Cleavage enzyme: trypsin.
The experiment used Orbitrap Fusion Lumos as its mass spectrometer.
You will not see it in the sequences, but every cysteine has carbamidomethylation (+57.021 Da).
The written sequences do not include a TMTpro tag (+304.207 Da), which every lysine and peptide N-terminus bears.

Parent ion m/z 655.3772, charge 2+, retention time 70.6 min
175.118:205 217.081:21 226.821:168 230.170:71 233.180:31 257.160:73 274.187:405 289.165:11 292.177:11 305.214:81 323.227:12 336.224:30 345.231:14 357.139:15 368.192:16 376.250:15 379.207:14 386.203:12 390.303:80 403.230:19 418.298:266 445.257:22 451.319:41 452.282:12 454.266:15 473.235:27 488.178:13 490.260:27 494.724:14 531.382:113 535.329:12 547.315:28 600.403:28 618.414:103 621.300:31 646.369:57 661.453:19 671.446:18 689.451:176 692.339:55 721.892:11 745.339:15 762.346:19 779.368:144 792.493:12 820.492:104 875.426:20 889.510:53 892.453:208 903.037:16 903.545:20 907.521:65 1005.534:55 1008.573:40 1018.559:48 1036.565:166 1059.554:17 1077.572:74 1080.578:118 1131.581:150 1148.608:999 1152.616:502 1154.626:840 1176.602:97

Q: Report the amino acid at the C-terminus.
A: Arginine, symbol R.

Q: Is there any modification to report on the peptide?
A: No.

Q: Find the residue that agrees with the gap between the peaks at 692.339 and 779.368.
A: The separation is 87.029, consistent with serine (S) at residue mass 87.032.

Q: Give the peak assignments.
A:
  175.12 y1
  274.19 y2
  403.23 y3
  490.26 y4
  621.30 y5
  692.34 y6
  779.37 y7
  892.45 y8
  418.30 b1
  531.38 b2
  618.41 b3
  689.45 b4
  820.49 b5
  907.52 b6
  1036.57 b7
  257.16 y2-NH3
  386.20 y3-NH3
  473.24 y4-NH3
  762.35 y7-NH3
  875.43 y8-NH3
  600.40 b3-H2O
  671.45 b4-H2O
  889.51 b6-H2O
  1018.56 b7-H2O
  390.30 a1
  661.45 a4
  792.49 a5
  1008.57 a7
  646.37 parent-H2O^2
  217.08 int(SE)
  305.21 cleaved tag

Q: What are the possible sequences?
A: LISAMSEVR
Certainty: 99%